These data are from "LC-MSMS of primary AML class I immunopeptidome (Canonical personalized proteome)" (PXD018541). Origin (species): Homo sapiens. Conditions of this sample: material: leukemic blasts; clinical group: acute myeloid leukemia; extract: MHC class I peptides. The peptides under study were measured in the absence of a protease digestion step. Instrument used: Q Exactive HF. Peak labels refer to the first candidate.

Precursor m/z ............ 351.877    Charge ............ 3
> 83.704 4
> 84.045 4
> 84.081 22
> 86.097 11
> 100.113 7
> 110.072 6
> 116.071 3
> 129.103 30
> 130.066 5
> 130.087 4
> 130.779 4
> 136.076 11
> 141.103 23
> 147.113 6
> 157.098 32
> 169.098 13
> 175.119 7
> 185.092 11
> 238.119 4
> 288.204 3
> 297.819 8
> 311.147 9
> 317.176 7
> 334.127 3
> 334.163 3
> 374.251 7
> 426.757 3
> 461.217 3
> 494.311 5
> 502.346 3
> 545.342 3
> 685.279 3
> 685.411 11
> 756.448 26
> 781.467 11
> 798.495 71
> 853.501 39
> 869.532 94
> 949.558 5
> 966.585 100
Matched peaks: y2 288.204, y4 545.342, y6 798.495, y7 869.532, y8 966.585, b2 185.092, y6-NH3 781.467, y7-NH3++ 426.757, y8-NH3 949.558, b3-H2O 238.119, a2 157.098, internal-PA-CO 141.103, internal-PA 169.098, Imm-E-H2O 84.045, Imm-K-NH3 84.081, Imm-L/I 86.097
Possible peptides:
- SPAPRKERL (very likely)
Calculated monoisotopic mass: 1052.6091 Da; Bond coverage: 5 of 8; From protein: Regulator of nonsense transcripts 3A (UPF3A, Q9H1J1); Position in protein: 423-431; Observed mass: 1052.609 Da